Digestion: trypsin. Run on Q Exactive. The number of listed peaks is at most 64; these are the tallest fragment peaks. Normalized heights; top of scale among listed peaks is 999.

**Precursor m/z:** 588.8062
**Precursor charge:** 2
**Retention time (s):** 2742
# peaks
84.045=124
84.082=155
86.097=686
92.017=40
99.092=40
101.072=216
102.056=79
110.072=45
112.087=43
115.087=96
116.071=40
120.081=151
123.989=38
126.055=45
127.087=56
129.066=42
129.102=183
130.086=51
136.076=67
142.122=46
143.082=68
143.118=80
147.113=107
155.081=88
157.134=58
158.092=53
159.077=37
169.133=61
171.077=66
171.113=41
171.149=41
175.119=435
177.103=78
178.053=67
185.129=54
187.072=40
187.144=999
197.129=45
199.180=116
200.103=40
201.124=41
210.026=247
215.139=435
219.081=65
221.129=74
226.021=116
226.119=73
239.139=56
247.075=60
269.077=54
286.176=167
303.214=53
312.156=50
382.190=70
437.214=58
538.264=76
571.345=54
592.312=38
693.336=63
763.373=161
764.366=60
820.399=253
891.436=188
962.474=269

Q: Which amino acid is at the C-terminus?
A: R (arginine).

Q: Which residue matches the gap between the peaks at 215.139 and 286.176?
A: The difference is 71.037, which corresponds to alanine (A), residue mass 71.037.

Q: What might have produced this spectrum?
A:
#1 TLAAGPQTFDR (prob. 0.99)

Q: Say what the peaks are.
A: 84.045 -> Q-NH3 immonium | 86.097 -> L/I immonium | 101.072 -> Q immonium | 112.087 -> R-NH3 immonium | 115.087 -> int AA-CO | 120.081 -> F immonium | 127.087 -> int GP-CO | 129.066 -> int AG | 143.082 -> int AA | 155.081 -> int GP | 157.134 -> int LA-CO | 158.092 -> y1-NH3 | 175.119 -> y1 | 185.129 -> int LA | 187.144 -> a2 | 197.129 -> b2-H2O | 200.103 -> int AAG | 215.139 -> b2 | 226.119 -> int PQ | 286.176 -> b3 | 382.190 -> y6^2 | 437.214 -> y3 | 538.264 -> y4 | 763.373 -> y6 | 820.399 -> y7 | 891.436 -> y8 | 962.474 -> y9